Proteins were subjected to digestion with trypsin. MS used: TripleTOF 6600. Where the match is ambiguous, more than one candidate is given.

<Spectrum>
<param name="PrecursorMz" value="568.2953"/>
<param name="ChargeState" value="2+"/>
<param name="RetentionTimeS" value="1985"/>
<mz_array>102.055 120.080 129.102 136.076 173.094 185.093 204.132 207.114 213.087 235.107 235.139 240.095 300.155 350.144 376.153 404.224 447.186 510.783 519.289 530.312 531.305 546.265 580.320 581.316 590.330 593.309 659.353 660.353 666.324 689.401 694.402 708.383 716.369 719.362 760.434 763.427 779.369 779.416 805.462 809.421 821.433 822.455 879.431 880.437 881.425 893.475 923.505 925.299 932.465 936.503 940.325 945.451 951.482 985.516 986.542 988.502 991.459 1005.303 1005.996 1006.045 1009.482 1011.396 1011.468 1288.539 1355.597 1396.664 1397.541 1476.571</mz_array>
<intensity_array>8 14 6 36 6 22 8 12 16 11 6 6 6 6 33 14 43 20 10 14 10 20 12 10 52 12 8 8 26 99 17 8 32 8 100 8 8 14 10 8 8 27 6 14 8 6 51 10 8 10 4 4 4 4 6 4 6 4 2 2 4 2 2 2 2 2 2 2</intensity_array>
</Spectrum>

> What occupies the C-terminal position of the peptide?
Residue: lysine (K).

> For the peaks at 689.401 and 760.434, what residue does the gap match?
Difference 71.033, in line with alanine (A) (residue mass 71.037).

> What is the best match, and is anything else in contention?
DPYAVAMALGK
Match confidence: secure, 99%

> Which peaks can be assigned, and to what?
204.13	y2+
519.29	y5+
590.33	y6+
689.40	y7+
760.43	y8+
923.51	y9+
510.78	y10++
213.09	b2+
376.15	b3+
447.19	b4+
546.27	b5+
932.47	b9+
129.10	y1-H2O+
185.09	a2+
207.11	int. YA-CO
235.11	int. YA
136.08	Y immonium

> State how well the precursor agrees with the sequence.
m/z (calc) = 568.2944; error = +1.5 ppm.